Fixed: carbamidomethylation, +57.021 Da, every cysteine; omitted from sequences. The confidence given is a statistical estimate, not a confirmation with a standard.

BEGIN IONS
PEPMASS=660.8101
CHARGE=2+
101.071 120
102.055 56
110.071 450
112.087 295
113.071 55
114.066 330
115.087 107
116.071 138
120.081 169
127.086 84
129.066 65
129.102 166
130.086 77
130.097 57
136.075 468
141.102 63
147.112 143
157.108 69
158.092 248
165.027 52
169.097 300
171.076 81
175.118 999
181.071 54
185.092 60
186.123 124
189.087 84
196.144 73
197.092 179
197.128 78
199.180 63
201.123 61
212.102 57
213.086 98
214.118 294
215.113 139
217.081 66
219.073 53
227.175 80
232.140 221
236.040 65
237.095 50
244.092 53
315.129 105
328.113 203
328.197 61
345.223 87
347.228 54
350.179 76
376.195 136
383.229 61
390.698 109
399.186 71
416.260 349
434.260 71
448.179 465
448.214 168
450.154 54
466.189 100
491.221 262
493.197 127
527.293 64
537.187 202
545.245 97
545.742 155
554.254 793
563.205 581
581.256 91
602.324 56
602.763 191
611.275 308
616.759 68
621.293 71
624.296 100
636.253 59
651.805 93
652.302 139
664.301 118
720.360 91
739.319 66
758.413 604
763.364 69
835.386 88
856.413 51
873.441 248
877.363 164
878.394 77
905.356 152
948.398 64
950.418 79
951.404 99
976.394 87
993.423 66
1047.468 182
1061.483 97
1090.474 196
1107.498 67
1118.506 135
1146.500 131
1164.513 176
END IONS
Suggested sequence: VNPDDVGGEALGR + a sodium ion in place of a proton (+21.982 Da) (site open)
Confidence: 0.90
Observed mass: 1319.606 Da
Interpreted peaks:
- y1, 175.118
- y11++, 554.254
- y8, 758.413
- b5, 563.205
- b4, 448.179
- y4, 416.260
- y12++, 611.275
- imm. R-NH3, 112.087
- b2, 214.118
- y1-NH3, 158.092
- y9, 873.441
- y2, 232.140
- y11-NH3, 1090.474
- y12-NH3++, 602.763
- b2-NH3, 197.092
- a9, 877.363
- y11-NH3++, 545.742
- b9, 905.356
- precursor-NH3++, 652.302
- y2-NH3, 215.113
- a12, 1118.506
- b12, 1146.500
- a2, 186.123
- GGEA internal, 315.129
- y11-H2O++, 545.245
- precursor-H2O++, 651.805
- y3, 345.223
- b10, 976.394
- y1-H2O, 157.108
- y11, 1107.498
- y10-NH3, 993.423
- y5-H2O, 527.293
- a10, 948.398
- y3-NH3, 328.197
- NP internal, 212.102
- imm. E, 102.055
- y6, 602.324
- GGE internal, 244.092
- y9-NH3, 856.413

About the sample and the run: The sample was sourced from Rattus norvegicus. Sample details: method: nanoLC-MS/MS, data-dependent acquisition, label-free. Protease: trypsin.